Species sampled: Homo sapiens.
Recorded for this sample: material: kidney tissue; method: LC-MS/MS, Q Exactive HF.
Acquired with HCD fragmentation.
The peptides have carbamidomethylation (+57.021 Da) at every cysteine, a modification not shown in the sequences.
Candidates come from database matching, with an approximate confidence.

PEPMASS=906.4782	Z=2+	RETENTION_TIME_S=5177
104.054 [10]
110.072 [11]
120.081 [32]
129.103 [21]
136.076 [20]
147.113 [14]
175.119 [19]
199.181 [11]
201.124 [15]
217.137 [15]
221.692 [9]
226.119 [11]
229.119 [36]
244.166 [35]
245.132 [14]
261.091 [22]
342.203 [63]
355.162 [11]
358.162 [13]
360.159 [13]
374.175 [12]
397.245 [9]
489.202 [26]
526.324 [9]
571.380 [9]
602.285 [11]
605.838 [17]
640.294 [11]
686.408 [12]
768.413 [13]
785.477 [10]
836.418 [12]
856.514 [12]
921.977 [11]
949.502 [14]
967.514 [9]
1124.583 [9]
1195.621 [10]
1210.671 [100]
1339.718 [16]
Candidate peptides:
#1 LDLMEPEQAVDLTLPK	0.99
Mods: none | Calculated monoisotopic mass: 1810.9387 Da | Explained intensity: 69% | From protein: X-ray repair cross-complementing protein 6 (XRCC6, P12956) | Protein positions: 495-510 | Protein's organism: Homo sapiens | Measured neutral mass: 1810.942 Da | Order taken from the database: L1-D2, P6-Q8, L12-L14
Explained peaks:
* 104.054 = Imm-M
* 129.103 = y1-H2O
* 147.113 = y1
* 201.124 = a2
* 217.137 = LM-CO internal
* 229.119 = b2
* 244.166 = y2
* 245.132 = LM internal
* 261.091 = ME internal
* 342.203 = b3
* 355.162 = PEQ internal
* 360.159 = DLM internal
* 374.175 = LME internal
* 489.202 = DLME internal
* 571.380 = y5
* 602.285 = b5
* 605.838 = y11²⁺
* 640.294 = PEQAVD internal
* 686.408 = y6
* 785.477 = y7
* 856.514 = y8
* 1210.671 = y11
* 1339.718 = y12